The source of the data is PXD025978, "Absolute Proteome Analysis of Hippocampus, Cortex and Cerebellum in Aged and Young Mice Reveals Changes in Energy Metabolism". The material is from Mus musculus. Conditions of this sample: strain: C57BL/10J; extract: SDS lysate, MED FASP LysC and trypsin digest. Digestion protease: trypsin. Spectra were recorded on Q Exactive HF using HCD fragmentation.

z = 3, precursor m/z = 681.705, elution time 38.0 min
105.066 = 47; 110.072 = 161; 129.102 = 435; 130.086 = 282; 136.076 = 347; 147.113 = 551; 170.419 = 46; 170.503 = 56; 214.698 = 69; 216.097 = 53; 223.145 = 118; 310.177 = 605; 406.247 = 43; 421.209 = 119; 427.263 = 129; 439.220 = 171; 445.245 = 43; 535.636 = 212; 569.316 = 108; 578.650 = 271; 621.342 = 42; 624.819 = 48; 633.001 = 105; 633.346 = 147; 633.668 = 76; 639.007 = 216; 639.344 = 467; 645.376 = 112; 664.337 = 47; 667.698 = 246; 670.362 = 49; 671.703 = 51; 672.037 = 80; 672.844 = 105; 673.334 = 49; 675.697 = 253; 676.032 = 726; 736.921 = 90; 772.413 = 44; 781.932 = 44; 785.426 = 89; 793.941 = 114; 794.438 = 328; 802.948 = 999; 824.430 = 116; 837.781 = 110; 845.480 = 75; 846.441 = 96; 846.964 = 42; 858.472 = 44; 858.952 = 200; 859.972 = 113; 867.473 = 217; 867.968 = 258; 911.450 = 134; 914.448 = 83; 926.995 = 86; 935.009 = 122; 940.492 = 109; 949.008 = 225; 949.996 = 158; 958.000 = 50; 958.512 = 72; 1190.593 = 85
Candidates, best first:
  IRRSPSRPLPEVTDEYK (90%)
Chemical formula: C89H147N27O28 | Intensity explained: 59% | Bond coverage: 5 of 16 | Protein: Lupus La protein homolog (Ssb, P32067) | Protein positions: 89-105 | Measured neutral mass: 2042.093 Da | Order not shown by the fragments: I1-R7, P8-E11, V12-D14
Fragment annotation:
b14²⁺: 802.948
prec-NH3³⁺: 676.032
y2: 310.177
y1: 147.113
y1-H2O: 129.102
Imm-Y: 136.076
b14-NH3²⁺: 794.438
y1-NH3: 130.086
b15²⁺ 13C: 867.968
prec-H2O³⁺: 675.697
b16²⁺: 949.008
b15²⁺: 867.473
b15-NH3²⁺: 858.952
y3: 439.220
b7²⁺: 427.263
y3-H2O: 421.209
b14-H2O²⁺: 793.941
b11²⁺: 645.376
b16-NH3²⁺: 940.492
b13-NH3²⁺: 736.921
y10: 1190.593
b15-H2O²⁺: 858.472